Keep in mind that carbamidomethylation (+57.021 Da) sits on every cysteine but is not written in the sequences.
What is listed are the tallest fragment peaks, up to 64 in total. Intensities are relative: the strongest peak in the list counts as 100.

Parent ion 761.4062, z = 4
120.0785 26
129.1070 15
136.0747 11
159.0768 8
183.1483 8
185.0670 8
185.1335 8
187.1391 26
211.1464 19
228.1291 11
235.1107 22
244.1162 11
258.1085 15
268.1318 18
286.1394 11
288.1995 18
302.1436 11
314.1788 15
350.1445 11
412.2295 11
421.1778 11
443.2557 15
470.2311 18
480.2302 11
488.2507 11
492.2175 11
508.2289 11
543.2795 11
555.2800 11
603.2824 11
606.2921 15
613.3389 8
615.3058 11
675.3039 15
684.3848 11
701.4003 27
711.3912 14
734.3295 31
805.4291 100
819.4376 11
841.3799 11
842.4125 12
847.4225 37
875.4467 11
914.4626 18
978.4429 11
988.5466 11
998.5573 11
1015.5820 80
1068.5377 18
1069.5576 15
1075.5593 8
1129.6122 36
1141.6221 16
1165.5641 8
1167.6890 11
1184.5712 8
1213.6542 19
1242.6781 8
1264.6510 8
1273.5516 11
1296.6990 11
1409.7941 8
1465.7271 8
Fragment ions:
288.1995 y2
805.4291 y7
1015.5820 y9
1129.6122 y10
235.1107 b2
421.1778 b4
492.2175 b5
734.3295 b7
847.4225 b8
998.5573 y9-NH3
613.3389 y11-NH3++
258.1085 internal-ADA
268.1318 internal-PST-H2O
286.1394 internal-PST
136.0747 immonium Y
Top candidate: AYADALEIIPSTLAENAGLNPISTVTELR [90%]
Mods: none | Chemical formula: C134H220N34O46 | Calculated monoisotopic mass: 3041.5921 Da | Error: +1.2 ppm | Share of listed intensity explained: 40% | Bonds covered: 9 of 28 | Order not shown by the fragments: A1-Y2, A3-D4, L6-E7, I9-L19, P21-I22, S23-E27, L28-R29

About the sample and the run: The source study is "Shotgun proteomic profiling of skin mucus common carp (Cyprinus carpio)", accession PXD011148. The biological source of the sample is Cyprinus carpio. The study examines how common carp skin mucus proteins change after exposure to the ciliate parasite Ichthyophthirius multifiliis. Fish were exposed by cohabitation with naturally infected gourami, and their skin mucus was sampled at 1 and 9 days post-exposure, alongside non-exposed controls (3 fish per group). The peptides result from digestion with trypsin. Instrument for these spectra: TripleTOF 5600.